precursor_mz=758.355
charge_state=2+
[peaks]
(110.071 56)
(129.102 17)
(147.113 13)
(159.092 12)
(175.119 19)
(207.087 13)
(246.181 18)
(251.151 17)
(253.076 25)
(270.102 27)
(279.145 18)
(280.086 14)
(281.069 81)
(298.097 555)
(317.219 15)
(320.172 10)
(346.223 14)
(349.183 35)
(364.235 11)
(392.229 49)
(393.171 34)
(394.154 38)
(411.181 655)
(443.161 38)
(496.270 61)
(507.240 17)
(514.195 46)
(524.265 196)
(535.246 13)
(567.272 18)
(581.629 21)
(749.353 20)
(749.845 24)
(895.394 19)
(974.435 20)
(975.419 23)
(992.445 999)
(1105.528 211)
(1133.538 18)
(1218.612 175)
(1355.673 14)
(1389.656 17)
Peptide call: C[+57.0215]HLIPSC[+57.0215]LGESSR (confidence 99%)
Modified residues: carbamidomethylation on C1 and carbamidomethylation on C7 | Chemical formula: C61H102N20O21S2 | Explained intensity: 87% | Bond coverage: 8 of 12 | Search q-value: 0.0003 | Protein: NACHT domain-containing protein (NEMVEDRAFT_v1g94204, A7RUS0) | Protein's organism: Nematostella vectensis | Order taken from the database: S6-L8, G9-E10
Labelled peaks: {"175.12": "y1", "349.18": "y3", "535.25": "y5", "895.39": "y8", "992.45": "y9", "1105.53": "y10", "1218.61": "y11", "1355.67": "y12", "298.10": "b2", "411.18": "b3", "524.27": "b4", "974.44": "y9-H2O", "975.42": "y9-NH3", "280.09": "b2-H2O", "393.17": "b3-H2O", "270.10": "a2", "496.27": "a4", "749.35": "parent-H2O^2", "749.85": "parent-NH3^2", "251.15": "internal HL", "364.24": "internal HLI", "110.07": "immonium H"}

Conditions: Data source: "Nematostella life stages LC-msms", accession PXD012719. The sample derives from Nematostella vectensis. Proteolysis: trypsin. The instrument was Q Exactive. Processing: isotope clusters collapsed and converted to charge 1; other peaks left as measured.